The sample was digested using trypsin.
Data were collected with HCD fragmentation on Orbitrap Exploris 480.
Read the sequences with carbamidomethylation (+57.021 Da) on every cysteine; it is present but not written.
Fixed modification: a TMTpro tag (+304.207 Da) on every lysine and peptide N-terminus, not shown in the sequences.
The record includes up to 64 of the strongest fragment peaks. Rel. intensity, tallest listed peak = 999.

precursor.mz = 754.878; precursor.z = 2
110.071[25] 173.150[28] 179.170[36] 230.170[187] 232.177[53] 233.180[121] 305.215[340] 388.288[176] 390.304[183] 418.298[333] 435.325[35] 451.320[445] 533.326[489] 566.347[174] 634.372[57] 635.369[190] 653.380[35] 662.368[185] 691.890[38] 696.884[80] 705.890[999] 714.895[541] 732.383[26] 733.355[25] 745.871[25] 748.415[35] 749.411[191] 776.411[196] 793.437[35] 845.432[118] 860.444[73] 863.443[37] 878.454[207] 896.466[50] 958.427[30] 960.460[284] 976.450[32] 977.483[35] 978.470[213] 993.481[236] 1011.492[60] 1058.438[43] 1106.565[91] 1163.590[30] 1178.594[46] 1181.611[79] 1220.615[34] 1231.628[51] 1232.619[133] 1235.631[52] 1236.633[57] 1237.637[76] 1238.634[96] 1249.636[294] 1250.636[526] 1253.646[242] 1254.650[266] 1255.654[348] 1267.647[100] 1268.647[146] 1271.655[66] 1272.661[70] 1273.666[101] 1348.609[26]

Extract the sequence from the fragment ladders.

The precursor, m/z 754.878 with charge state 2+, has neutral mass 1507.741 Da.

b ions, from the N-terminus, starting at a proton (1.007):
b1 418.298: +417.291 = L/I with the terminal +304.21
b2 533.326: +115.028 = D
b3 662.368: +129.042 = E
b4 776.411: +114.043 = N
b 1058.438: +282.027 = an unread stretch
The last b ion falls 432.30 short of MH+ minus water, which corresponds to K(+304.21)

The steps fix LDEN[282.027 Da]K, where a mass stands for residues that they leave open. Mass does not tell L from I, so L stands for either.

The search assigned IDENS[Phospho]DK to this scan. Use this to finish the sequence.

S[Phospho]D weighs 282.025, for the gap of 282.027.
Calculated mass 1507.742 Da; observed 1507.741 Da.

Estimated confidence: 99%
What each peak is:
- whole tag, 305.22
- a1, 390.30
- b1, 418.30
- y1, 451.32
- b2, 533.33
- y2, 566.35
- a3, 634.37
- y3-H3PO4, 635.37
- b3, 662.37
- precursor-H3PO4(2+), 705.89
- precursor-H2O(2+), 745.87
- a4, 748.42
- y4-H3PO4, 749.41
- b4, 776.41
- b5-H3PO4, 845.43
- y5-H3PO4, 878.45
- y5-H2O, 958.43
- b6-H3PO4, 960.46
- y6-H3PO4, 993.48
- b6, 1058.44